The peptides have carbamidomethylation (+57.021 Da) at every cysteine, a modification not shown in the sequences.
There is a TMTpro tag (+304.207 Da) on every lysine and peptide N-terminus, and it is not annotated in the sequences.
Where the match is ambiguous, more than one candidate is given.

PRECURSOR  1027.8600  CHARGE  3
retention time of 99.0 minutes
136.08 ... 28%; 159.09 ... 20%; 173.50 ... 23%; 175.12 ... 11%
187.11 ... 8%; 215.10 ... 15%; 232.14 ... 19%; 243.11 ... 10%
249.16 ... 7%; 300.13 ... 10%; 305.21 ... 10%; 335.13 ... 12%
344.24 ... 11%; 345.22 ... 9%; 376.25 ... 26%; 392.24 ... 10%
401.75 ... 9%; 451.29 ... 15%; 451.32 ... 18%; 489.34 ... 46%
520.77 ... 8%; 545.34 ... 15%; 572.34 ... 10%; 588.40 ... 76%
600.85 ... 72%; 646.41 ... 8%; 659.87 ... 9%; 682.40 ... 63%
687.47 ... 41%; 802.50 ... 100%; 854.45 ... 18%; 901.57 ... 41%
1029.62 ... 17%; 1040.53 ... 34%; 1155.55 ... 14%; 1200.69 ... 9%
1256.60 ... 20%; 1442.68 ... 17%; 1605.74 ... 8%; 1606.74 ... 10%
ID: ALVVDVQNGYLYWTDWGDHSLIGR, very high, 99%
Formula: C136[13C]7H210N34[15N]2O40; Calculated mass: 3080.5681 Da; Mass error: -3.2 ppm; Intensity explained: 79%; Backbone bonds with an ion: 19 of 23; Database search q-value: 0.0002; Source protein: Prolow-density lipoprotein receptor-related protein 1 (Lrp1, G3V928); Position in protein: 3150-3173; Protein's organism: Rattus norvegicus; Neutral mass: 3080.558 Da
Assigned peaks: 175.12 -> y1; 232.14 -> y2; 345.22 -> y3; 545.34 -> y5; 682.40 -> y6; 854.45 -> y8; 1040.53 -> y9; 520.77 -> y9++; 1155.55 -> y10; 1256.60 -> y11; 1442.68 -> y12; 1605.74 -> y13; 376.25 -> b1; 489.34 -> b2; 588.40 -> b3; 687.47 -> b4; 802.50 -> b5; 901.57 -> b6; 1029.62 -> b7; 1200.69 -> b9; 187.11 -> VD-CO internal; 215.10 -> VD internal; 243.11 -> QN internal; 300.13 -> QNG internal; 335.13 -> NGY internal; 136.08 -> imm Y; 159.09 -> imm W; 305.21 -> tag ion; 1606.74 -> y13 iso1

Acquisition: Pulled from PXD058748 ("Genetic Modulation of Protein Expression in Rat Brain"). Sample from Rattus norvegicus. Sample details: material: whole brain. Protease for the digest: trypsin. Instrument used: Orbitrap Fusion. Fragmentation used: HCD.